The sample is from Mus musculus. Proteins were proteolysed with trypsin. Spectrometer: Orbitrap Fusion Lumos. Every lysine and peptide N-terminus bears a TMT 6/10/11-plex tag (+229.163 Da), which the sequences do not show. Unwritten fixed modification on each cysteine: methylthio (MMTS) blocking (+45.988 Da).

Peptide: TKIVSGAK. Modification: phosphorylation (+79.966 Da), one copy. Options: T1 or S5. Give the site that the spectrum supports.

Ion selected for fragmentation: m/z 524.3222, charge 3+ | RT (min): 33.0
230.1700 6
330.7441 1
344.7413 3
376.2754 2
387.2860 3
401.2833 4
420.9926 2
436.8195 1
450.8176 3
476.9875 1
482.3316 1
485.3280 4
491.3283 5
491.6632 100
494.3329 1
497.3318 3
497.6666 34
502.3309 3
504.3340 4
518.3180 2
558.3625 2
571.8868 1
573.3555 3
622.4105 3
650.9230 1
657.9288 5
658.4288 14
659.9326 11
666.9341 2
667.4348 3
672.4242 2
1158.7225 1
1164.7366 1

The modification is placed on S5, which gives TKIVS[+79.9663]GAK. The evidence from b2²⁺ at 344.7413, b3²⁺ at 401.2833 and b4²⁺ at 450.8176 fits S5 and not T1.

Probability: 99%
Peak identities:
  230.1700 cleaved tag
  344.7413 b2²⁺
  376.2754 y1
  401.2833 b3²⁺
  450.8176 b4²⁺
  485.3280 b5-H3PO4²⁺
  491.6632 prec-H3PO4³⁺
  504.3340 y3
  518.3180 prec-H2O³⁺
  571.8868 y7-H3PO4²⁺
  573.3555 y4-H3PO4
  672.4242 y5-H3PO4